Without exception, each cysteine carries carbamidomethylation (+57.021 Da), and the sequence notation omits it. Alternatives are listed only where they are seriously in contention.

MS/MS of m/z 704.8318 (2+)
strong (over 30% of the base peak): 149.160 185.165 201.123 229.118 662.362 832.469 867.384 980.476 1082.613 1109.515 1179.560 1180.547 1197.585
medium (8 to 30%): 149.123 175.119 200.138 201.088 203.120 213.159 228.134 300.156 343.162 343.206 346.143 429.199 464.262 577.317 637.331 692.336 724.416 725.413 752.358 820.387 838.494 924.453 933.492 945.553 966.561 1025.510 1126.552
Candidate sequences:
1) DIAEIDDFSEVR [very high]
Modifications: none
Elemental formula: C60H93N15O24
Theoretical neutral mass: 1407.6518 Da
Matched intensity: 35%
Protein's organism: Homo sapiens
Order taken from the database: D1-I2, F8-V11
Ion assignments:
175.12 y1
637.33 y5
752.36 y6
867.38 y7
980.48 y8
1109.52 y9
1180.55 y10
229.12 b2
300.16 b3
429.20 b4
201.12 a2
Probable second peptide in the scan: VLATTFDPYLGGR (2+), giving b2 213.16, y6 662.36, y8 924.45, y9 1025.51, y10 1126.55, y11 1197.59

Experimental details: The sample was sourced from Homo sapiens. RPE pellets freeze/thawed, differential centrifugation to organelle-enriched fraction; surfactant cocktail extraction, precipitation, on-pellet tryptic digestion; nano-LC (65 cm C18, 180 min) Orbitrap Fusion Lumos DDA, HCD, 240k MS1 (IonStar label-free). Conditions of this sample: material: retinal pigment epithelium, organelle-enriched fraction; clinical group: no AMD (Minnesota Grading System stage 1). The protease used was trypsin. The instrument in this experiment was Orbitrap Fusion Lumos.